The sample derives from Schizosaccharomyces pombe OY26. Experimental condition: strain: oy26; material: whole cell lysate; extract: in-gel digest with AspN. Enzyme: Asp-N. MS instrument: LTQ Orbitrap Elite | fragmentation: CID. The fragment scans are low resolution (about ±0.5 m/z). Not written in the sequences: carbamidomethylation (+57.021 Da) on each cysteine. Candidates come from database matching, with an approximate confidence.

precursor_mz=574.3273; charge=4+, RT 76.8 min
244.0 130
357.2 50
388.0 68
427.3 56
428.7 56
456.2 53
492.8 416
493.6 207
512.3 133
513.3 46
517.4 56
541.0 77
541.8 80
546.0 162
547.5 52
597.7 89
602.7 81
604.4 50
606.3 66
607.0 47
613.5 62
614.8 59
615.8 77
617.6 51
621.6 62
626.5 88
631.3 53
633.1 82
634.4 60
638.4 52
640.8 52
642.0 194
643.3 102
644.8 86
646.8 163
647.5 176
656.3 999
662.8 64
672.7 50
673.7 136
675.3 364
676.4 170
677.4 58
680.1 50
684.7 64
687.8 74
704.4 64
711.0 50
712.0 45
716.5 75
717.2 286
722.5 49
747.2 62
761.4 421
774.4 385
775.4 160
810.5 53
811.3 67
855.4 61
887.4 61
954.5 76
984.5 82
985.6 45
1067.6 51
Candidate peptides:
#1 DQIVKRELATGVPIVYHLDK | 99%
Modifications: none
Monoisotopic mass: 2293.2794 Da
Protein: Phosphoglycerate mutase (gpm1, P36623)
Residues: 180-199
Organism: Schizosaccharomyces pombe
Observed mass: 2293.280 Da
Residues whose order the peaks leave open: D1-Q2, I3-V4, K5-G11, P13-I14, H17-K20
Ion assignments:
ion	m/z
y4	512.3
y5	675.3
y6	774.4
y8	984.5
y8^2	492.8
b2	244.0
b4	456.2
b11^2	606.3
b12^2	656.3
b14^2	761.4
b15^2	810.5
y17^3 or b12-18^2	646.8
y4 isotope	513.3
y5 isotope	676.4
y6 isotope	775.4
y8 isotope	985.6